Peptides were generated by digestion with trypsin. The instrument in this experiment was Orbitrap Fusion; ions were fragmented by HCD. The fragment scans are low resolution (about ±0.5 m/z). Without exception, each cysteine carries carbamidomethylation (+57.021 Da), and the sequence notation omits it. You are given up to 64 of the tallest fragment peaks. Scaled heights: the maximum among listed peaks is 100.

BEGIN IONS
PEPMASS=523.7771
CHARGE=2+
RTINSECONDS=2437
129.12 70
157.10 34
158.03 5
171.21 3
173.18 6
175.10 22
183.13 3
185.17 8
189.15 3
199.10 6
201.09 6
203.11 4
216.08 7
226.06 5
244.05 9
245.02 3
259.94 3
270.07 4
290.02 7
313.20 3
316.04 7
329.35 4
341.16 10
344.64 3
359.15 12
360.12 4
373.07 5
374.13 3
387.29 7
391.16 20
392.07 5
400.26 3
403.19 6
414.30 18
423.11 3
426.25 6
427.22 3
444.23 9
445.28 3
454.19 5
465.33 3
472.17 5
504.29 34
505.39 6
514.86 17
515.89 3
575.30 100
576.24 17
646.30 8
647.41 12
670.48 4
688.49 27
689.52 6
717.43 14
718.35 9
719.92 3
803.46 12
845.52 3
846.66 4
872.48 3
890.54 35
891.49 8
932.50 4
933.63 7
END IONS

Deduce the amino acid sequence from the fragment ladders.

The precursor has m/z 523.7771 and charge 2+, which gives a neutral mass of 1045.540 Da.

y series from the C-terminal end, starting value H2O + H+ (19.018):
y1 175.10: +156.08 = R
y3 391.16: +216.06 = a gap that could be D + T, or E + S
y4 504.29: +113.13 = L/I
y5 575.30: +71.01 = A
y6 688.49: +113.19 = L/I
y7 803.46: +114.97 = D
y8 890.54: +87.08 = S
MH+ - last y ion: 156.01 = a gap that could be R, or G + V

b series | from N-terminus | start H+ (1.007):
b 157.10: +156.09 = a gap that could be R, or G + V
b 244.05: +86.95 = S
b 359.15: +115.10 = D
b 472.17: +113.02 = L/I

That gives <gap 156.09>SDLAL<gap 216.06>R; these steps do not settle the rest. I and L are not distinguished.

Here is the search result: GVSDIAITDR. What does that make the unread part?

- GV: calculated 156.090, observed 156.09
- TD: calculated 216.075, observed 216.06
Whole peptide: calculated 1045.540 Da, measured 1045.540.

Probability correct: 0.99
Annotation: y(1) = 175.10, y(3) = 391.16, y(4) = 504.29, y(5) = 575.30, y(6) = 688.49, y(7) = 803.46, y(8) = 890.54, b(2) = 157.10, b(3) = 244.05, b(4) = 359.15, b(5) = 472.17, y(6)-18 = 670.48, b(3)-18 = 226.06, b(4)-18 = 341.16, b(5)-18 = 454.19, a(2) = 129.12, a(3) = 216.08, a(5) = 444.23, p-18^2 = 514.86, y(3)+i = 392.07, y(4)+i = 505.39, y(5)+i = 576.24, y(6)+i = 689.52, y(8)+i = 891.49